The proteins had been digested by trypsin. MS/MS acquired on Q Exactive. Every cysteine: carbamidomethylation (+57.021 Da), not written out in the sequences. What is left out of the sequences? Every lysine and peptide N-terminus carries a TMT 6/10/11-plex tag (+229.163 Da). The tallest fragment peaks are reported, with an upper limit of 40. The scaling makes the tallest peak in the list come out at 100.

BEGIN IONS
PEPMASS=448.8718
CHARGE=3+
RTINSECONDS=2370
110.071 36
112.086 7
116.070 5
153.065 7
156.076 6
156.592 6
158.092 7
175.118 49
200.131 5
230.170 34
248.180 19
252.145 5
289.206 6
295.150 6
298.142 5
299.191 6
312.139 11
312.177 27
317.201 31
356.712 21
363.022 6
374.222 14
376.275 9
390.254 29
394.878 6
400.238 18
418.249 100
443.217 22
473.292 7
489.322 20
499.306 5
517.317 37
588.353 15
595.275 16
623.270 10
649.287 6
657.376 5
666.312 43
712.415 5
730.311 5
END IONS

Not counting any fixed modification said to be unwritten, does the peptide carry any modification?
Yes, this peptide carries phosphorylation on S5 and oxidation on M6.

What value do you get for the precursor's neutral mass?
(m/z − 1.00728) × 3 = 1343.594 Da.

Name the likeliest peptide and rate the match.
#1 STVAS[+79.9663]M[+15.9949]MHR (prob. 98%)

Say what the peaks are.
175.118: y1+
312.177: y2+
156.592: y2++
443.217: y3+
317.201: b1+
418.249: b2+
517.317: b3+
588.353: b4+
158.092: y1-NH3+
295.150: y2-NH3+
730.311: y6-H3PO4+
400.238: b2-H2O+
499.306: b3-H2O+
657.376: b5-H3PO4+
289.206: a1+
390.254: a2+
489.322: a3+
110.071: imm. H
112.086: imm. R-NH3
230.170: tag ion

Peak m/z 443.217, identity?
At m/z 443.217: y3+, corresponding to the last 3 residues (MHR), charge 1+.

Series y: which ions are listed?
y1, y2 and y3.